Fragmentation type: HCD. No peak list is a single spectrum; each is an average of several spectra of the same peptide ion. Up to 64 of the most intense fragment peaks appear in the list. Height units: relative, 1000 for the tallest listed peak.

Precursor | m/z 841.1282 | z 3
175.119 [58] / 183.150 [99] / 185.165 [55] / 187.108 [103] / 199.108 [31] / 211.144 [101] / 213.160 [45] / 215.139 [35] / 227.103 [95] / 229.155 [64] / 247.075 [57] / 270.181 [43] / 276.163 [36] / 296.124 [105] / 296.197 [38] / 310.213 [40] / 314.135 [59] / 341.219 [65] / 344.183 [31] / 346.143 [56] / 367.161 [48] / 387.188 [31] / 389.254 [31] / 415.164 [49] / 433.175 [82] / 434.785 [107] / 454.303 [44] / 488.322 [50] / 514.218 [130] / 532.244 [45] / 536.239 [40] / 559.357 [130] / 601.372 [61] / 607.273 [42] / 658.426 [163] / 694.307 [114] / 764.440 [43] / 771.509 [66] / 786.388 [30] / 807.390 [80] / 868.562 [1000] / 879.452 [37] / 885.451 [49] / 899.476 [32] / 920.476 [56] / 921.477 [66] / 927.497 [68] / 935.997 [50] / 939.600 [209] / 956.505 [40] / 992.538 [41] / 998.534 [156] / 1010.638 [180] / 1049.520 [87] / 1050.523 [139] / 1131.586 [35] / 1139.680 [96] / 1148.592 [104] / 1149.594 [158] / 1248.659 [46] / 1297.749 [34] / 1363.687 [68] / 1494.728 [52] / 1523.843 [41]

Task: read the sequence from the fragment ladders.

With m/z 841.1282 and charge 3+, the precursor has a neutral mass of 2520.363 Da.

y ladder, read from the C-terminal end, beginning with water plus a proton (19.018):
y1 175.119: +156.101 = R
y2 276.163: +101.044 = T
y3 389.254: +113.091 = L/I
y4 488.322: +99.068 = V
y5 559.357: +71.035 = A
y6 658.426: +99.069 = V
y7 771.509: +113.083 = L/I
y8 868.562: +97.053 = P
y9 939.600: +71.038 = A
y10 1010.638: +71.038 = A
y11 1139.680: +129.042 = E
y13 1297.749: +158.069 = possibly A + S, or G + T (order not shown)
y15 1523.843: +226.094 = possibly E + P (order not shown)
End of the y ladder to MH+: 997.53 = an unresolved gap

b series, N-terminal residue first, counted from a proton (1.007):
b2 213.160: +212.153 = possibly L/I + V (order not shown)
b3 270.181: +57.021 = G
b4 341.219: +71.038 = A
b5 454.303: +113.084 = L/I
b6 601.372: +147.069 = F
b7 764.440: +163.068 = Y
b8 927.497: +163.057 = Y
b9 998.534: +71.037 = A

Partial sequence: [212.153]GALFYYA[226.094][158.069]EAAPLVAVLTR. Read L as L or I.

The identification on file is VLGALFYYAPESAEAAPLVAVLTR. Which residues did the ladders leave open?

VL accounts for the 212.153 gap (calc. 212.152).
PE accounts for the 226.094 gap (calc. 226.095).
SA accounts for the 158.069 gap (calc. 158.069).
Whole peptide: calculated 2520.363 Da, measured 2520.363.

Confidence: 99%
Explained peaks: 175.119: y(1), 183.150: internal PL-CO, 185.165: a(2), 199.108: internal PE-CO, 211.144: internal PL, 213.160: b(2), 215.139: internal LT, 227.103: internal PE, 270.181: b(3), 276.163: y(2), 296.124: internal PES-H2O, 310.213: internal PLV, 314.135: internal PES, 341.219: b(4), 389.254: y(3), 434.785: y(8)(2+), 454.303: b(5), 488.322: y(4), 514.218: internal PESAE, 559.357: y(5), 601.372: b(6), 658.426: y(6), 764.440: b(7), 771.509: y(7), 868.562: y(8), 927.497: b(8), 939.600: y(9), 998.534: b(9), 1010.638: y(10), 1139.680: y(11), 1297.749: y(13), 1523.843: y(15)